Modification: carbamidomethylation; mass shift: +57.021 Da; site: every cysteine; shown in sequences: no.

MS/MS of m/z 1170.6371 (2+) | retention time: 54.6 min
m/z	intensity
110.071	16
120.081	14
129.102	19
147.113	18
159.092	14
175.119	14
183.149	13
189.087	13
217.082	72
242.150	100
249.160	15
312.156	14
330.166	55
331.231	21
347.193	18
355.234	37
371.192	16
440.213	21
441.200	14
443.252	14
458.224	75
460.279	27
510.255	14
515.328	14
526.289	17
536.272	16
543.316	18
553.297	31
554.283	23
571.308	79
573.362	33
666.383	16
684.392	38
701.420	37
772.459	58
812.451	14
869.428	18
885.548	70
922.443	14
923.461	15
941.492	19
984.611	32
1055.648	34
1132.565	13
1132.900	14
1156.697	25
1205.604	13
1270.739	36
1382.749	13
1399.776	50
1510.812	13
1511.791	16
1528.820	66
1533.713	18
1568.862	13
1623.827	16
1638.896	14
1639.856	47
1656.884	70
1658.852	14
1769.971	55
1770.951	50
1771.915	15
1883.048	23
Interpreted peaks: 147.113 y1; 331.231 y3; 460.279 y4; 573.362 y5; 701.420 y6; 772.459 y7; 885.548 y8; 984.611 y9; 1055.648 y10; 1156.697 y11; 1270.739 y12; 1399.776 y13; 1528.820 y14; 1656.884 y15; 1769.971 y16; 1883.048 y17; 217.082 b2; 330.166 b3; 458.224 b4; 571.308 b5; 684.392 b6; 812.451 b7; 941.492 b8; 1639.856 b15; 129.102 y1-18; 443.252 y4-17; 1382.749 y13-17; 1510.812 y14-18; 1511.791 y14-17; 312.156 b3-18; 440.213 b4-18; 441.200 b4-17; 553.297 b5-18; 554.283 b5-17; 666.383 b6-18; 189.087 a2; 543.316 a5; 242.150 LQ internal; 355.234 LQL internal; 371.192 ELQ internal
Interpretation: SELQLLQEENTAVLAQLEALK
Confidence: very high
Mods: none; Formula: C102H174N26O36; Mass error: +0.5 ppm; Species: Bos taurus; Precursor neutral mass: 2339.260 Da

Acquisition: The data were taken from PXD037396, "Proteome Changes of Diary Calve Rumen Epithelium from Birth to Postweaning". Taxonomy: Bos taurus. Sample conditions: strain: Holstein; material: rumen epithelium. Protease: trypsin. Spectra from Q Exactive HF, fragmentation method HCD.